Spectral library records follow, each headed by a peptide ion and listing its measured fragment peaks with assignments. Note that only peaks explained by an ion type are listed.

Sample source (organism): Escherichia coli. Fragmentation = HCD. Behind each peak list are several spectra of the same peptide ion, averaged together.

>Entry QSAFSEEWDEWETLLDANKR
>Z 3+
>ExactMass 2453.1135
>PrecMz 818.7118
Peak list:
	(101.072 11) [a1]
	(102.056 11) [imm(E)]
	(120.081 100) [imm(F)]
	(159.092 68) [imm(W)]
	(175.120 26) [y1]
	(188.103 11) [a2]
	(198.088 12) [b2-H2O]
	(199.072 13) [b2-NH3]
	(215.140 11) [int(TL)]
	(216.099 23) [b2]
	(217.083 15) [int(SE)]
	(217.098 6) [int(FS-H2O)]
	(235.109 7) [int(FS)]
	(245.078 9) [int(DE)]
	(269.125 12) [b3-H2O]
	(270.109 7) [b3-NH3]
	(287.136 15) [b3]
	(302.114 8) [int(WD)]
	(303.214 6) [y2]
	(346.123 13) [int(SEE)]
	(417.177 9) [b4-NH3]
	(417.257 8) [y3]
	(488.295 43) [y4]
	(504.211 7) [b5-NH3]
	(603.322 45) [y5]
	(716.407 54) [y6]
	(745.371 8) [y12++]
	(761.311 11) [b7-H2O]
	(829.490 30) [y7]
	(838.409 10) [y13++]
	(902.932 9) [y14++]
	(930.540 57) [y8]
	(1010.969 13) [y16++]
	(1041.570 7) [y9-H2O]
	(1059.583 42) [y9]
	(1062.419 12) [b9-H2O]
	(1191.462 21) [b10-H2O]
	(1245.664 28) [y10]
	(1374.706 12) [y11]
	(1489.735 16) [y12]
Probability: 0.99

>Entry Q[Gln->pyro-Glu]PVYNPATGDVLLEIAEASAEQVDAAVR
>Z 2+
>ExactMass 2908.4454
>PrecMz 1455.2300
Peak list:
	(242.150 5) [int(AAV)]
	(270.145 8) [int(PAT)]
	(274.187 18) [y2]
	(278.114 30) [int(YN)]
	(280.166 16) [a3]
	(283.141 6) [int(NPA)]
	(345.225 22) [y3]
	(377.183 25) [int(VYN)]
	(416.262 64) [y4]
	(442.194 41) [int(PATGD)]
	(443.234 21) [a4]
	(471.224 23) [b4]
	(531.290 46) [y5]
	(541.261 33) [int(PATGDV)]
	(557.269 15) [a5]
	(585.267 100) [b5]
	(630.359 22) [y6]
	(682.319 23) [b6]
	(736.331 14) [b7-NH3]
	(753.356 26) [b7]
	(758.416 38) [y7]
	(854.406 38) [b8]
	(887.457 38) [y8]
	(958.497 51) [y9]
	(1026.453 18) [b10]
	(1045.529 95) [y10]
	(1107.514 12) [b11-H2O]
	(1116.565 69) [y11]
	(1125.523 28) [b11]
	(1220.605 10) [b12-H2O]
	(1221.591 11) [b12-H2O M+1]
	(1238.606 19) [b12]
	(1245.609 58) [y12]
	(1316.646 93) [y13]
	(1429.730 52) [y14]
	(1558.774 49) [y15]
	(1671.863 36) [y16]
	(1784.942 30) [y17]
	(2056.070 15) [y20]
Probability: 0.99